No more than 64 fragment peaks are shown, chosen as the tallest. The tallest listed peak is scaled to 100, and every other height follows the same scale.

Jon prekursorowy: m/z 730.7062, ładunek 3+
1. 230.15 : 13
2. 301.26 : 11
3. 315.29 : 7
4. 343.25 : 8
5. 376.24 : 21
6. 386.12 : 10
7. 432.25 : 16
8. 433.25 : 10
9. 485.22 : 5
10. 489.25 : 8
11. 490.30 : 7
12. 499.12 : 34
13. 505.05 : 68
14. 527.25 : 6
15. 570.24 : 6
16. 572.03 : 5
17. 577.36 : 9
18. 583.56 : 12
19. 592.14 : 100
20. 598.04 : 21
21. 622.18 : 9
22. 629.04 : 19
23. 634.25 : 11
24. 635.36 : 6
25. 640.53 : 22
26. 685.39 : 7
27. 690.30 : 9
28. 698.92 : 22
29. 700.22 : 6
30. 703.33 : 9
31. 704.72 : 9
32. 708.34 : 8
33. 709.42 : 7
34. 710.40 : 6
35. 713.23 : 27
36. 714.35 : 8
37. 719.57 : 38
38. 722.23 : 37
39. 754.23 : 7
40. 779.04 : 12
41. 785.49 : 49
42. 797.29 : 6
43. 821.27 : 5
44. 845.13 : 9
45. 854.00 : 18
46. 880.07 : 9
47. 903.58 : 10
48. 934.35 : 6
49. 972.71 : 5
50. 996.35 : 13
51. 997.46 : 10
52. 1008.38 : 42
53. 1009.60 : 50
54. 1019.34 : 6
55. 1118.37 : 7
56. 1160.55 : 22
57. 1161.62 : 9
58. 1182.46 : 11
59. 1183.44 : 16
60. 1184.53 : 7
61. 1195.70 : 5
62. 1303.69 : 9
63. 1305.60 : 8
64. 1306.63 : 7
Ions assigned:
ion	m/z
y1	376.24
y2	505.05
y3	634.25
y4	797.29
y6	1008.38
y7 2+	598.04
y12 2+	880.07
b2	432.25
b5	754.23
b7	996.35
b7 2+	499.12
b8	1182.46
b8 2+	592.14
b9 2+	640.53
b11 2+	779.04
y3 13C	635.36
b7 13C	997.46
Match: (tmt)-MAPPQNQWPNYEEK(tmt) (confidence 99%)
PTMs: a TMT 6/10/11-plex tag on the N-terminus and a TMT 6/10/11-plex tag on K14
Molecular formula: C93[13C]8H150N22[15N]2O28S
Theoretical neutral mass: 2189.0981 Da
Share of listed intensity explained: 41%
Bonds covered: 9 of 13
Protein: Afadin (AFDN, P55196)
Position in protein: 1242-1255
Protein's organism: Homo sapiens
Neutral mass: 2189.097 Da

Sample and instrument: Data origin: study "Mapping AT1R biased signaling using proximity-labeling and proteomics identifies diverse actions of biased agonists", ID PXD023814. The sample is from Homo sapiens. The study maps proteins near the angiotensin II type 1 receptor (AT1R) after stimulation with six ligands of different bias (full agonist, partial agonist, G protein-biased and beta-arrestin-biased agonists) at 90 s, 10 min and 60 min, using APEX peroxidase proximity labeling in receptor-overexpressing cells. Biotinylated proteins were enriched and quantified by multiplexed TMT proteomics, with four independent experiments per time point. The digestion used trypsin. The technique used to fragment the peptides was CID. The fragment scans are low resolution (about ±0.5 m/z).